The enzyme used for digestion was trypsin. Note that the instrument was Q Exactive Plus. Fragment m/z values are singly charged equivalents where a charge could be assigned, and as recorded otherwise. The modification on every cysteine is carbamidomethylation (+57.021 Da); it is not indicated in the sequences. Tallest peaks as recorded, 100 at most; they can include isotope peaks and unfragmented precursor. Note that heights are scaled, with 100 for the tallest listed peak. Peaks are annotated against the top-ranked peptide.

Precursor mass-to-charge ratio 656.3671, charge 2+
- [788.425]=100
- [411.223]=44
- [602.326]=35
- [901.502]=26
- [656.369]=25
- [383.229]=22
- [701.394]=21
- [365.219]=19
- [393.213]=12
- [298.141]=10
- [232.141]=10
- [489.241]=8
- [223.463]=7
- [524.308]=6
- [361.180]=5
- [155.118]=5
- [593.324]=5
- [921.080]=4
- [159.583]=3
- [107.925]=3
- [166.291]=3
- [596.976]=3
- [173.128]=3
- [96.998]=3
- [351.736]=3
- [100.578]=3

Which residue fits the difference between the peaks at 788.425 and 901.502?
With a residue mass of 113.084, leucine or isoleucine (L/I) matches the gap of 113.077.

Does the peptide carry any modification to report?
The answer is yes: cyclisation to pyroglutamate on the N-terminus.

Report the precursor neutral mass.
Multiplying (m/z − 1.00728) by 2 gives a neutral mass of 1310.720 Da.

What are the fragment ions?
232.141: y2
298.141: b3
361.180: y3
383.229: a4
393.213: b4-H2O
411.223: b4
489.241: y4
524.308: b5
593.324: b6-H2O
602.326: y5
656.369: prec++
701.394: y6
788.425: y7
901.502: y8

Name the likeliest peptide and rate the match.
[Gln->pyro-Glu]-QVSLLSVLQEGR
Estimated confidence: 99%

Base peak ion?
Ion: y7. m/z: 788.425. Corresponds to the last 7 residues (SVLQEGR), charge 1+.

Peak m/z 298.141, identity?
Ion: b3. m/z: 298.141. Corresponds to the first 3 residues (QVS), charge 1+.